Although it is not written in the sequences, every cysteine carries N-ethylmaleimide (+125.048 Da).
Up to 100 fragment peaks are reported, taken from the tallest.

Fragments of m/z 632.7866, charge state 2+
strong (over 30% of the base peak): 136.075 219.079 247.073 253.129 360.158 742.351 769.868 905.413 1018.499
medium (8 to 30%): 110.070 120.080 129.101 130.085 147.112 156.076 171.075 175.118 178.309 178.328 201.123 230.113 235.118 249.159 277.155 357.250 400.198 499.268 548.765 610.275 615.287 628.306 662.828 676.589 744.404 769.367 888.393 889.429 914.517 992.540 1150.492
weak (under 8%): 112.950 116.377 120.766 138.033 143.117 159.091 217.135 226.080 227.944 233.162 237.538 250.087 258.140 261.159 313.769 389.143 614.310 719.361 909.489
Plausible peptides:
1. DMIYNEVFPH, probability 99%
Modifications: none
Molecular formula: C58H81N13O17S
Monoisotopic mass: 1263.5594 Da
Error: -0.6 ppm
Backbone bonds with an ion: 8 of 9
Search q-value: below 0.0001
Neutral mass: 1263.559 Da
Peptide ends: one end was not made by the enzyme
Stretches of unproven order: D1-M2
What each peak is: imm(H) at 110.07 | imm(F) at 120.08 | imm(Y) at 136.08 | y1 at 156.08 | a2 at 219.08 | y2-18 at 235.12 | b2 at 247.07 | int IY-28 at 249.16 | y2 at 253.13 | int IY at 277.16 | b3 at 360.16 | y3 at 400.20 | y4 at 499.27 | y5 at 628.31 | y6 at 742.35 | y7-17 at 888.39 | y7 at 905.41 | y8 at 1018.50

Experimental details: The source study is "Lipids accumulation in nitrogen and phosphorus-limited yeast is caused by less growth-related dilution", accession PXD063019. The study covers Yarrowia lipolytica and Rhodotorula toruloides. Sample details: strain: IFO0880; material: cells; method: label-free data-dependent acquisition, Orbitrap Fusion Lumos. Cleavage enzyme: trypsin. Fragmented by HCD.